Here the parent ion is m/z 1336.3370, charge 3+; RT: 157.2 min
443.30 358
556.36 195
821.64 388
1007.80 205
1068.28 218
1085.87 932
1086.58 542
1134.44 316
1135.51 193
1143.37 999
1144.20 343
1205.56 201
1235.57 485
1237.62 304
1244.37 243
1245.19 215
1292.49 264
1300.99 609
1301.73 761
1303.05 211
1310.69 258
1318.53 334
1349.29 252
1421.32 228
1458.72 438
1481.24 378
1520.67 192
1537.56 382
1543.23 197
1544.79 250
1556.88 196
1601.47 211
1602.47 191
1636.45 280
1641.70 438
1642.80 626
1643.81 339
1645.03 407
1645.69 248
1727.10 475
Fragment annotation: 556.36 = b5; 821.64 = b22 3+ or y14 2+; 1007.80 = y17 2+; 1085.87 = y18 2+; 1134.44 = y9; 1135.51 = y9 isotope; 1143.37 = y19 2+; 1205.56 = y10; 1244.37 = y21 2+; 1292.49 = b12; 1300.99 = y22 2+; 1318.53 = y11; 1349.29 = y23-H2O 2+; 1458.72 = y25 2+; 1520.67 = b14; 1544.79 = y13; 1601.47 = y28 2+; 1641.70 = y14; 1645.03 = y29 2+
Suggested sequence: [-17.0265]-QLFALYSGNDVTDISDDRFPKPPEIANGYVEHLFR 0.90
Modified residues: cyclisation to pyroglutamate on the N-terminus; Molecular formula: C183H268N46O56; Theoretical neutral mass: 4005.9537 Da; Precursor error: +8.8 ppm; Cleavages seen: 15 of 34; Protein match: Haptoglobin-related protein (HPR, P00739); Taxon: Homo sapiens; Observed mass: 4005.989 Da

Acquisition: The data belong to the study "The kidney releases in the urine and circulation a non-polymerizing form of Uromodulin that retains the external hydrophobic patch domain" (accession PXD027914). This sample is of Homo sapiens origin. Digestion protease: trypsin. Fragmentation type: CID. MS2 resolution: low (0.5 m/z tolerance).